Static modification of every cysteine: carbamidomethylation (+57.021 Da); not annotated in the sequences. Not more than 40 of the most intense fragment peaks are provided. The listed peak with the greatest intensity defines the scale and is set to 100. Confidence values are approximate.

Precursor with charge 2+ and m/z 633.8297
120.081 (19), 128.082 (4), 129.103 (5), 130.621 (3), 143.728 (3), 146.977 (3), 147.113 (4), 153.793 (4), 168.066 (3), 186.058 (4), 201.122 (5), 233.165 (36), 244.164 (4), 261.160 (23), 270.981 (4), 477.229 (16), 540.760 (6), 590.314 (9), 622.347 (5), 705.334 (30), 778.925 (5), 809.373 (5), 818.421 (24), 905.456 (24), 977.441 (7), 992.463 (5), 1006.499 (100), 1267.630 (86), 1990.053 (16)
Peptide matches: {"FLTSLDLGMNR": 0.99}
Error: +0.8 ppm
Backbone bonds with an ion: 6 of 10
Neutral mass: 1265.645 Da
Residues whose order the peaks leave open: F1-L2, G8-R11
Identified fragments:
120.081 19 Imm-F
128.082 4 none
129.103 5 none
130.621 3 none
143.728 3 none
146.977 3 none
147.113 4 none
153.793 4 none
168.066 3 none
186.058 4 none
201.122 5 internal SL
233.165 36 a2
244.164 4 none
261.160 23 b2
270.981 4 none
477.229 16 y4
540.760 6 none
590.314 9 y5
622.347 5 none
705.334 30 y6
778.925 5 none
809.373 5 none
818.421 24 y7
905.456 24 y8
977.441 7 none
992.463 5 none
1006.499 100 y9
1267.630 86 none
1990.053 16 none

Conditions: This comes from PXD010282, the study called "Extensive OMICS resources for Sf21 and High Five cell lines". The study's record names Spodoptera frugiperda and Trichoplusia ni. The protease used was trypsin. These are deconvoluted peaks, so an ion of higher charge, the precursor included, can appear at its 1+ m/z.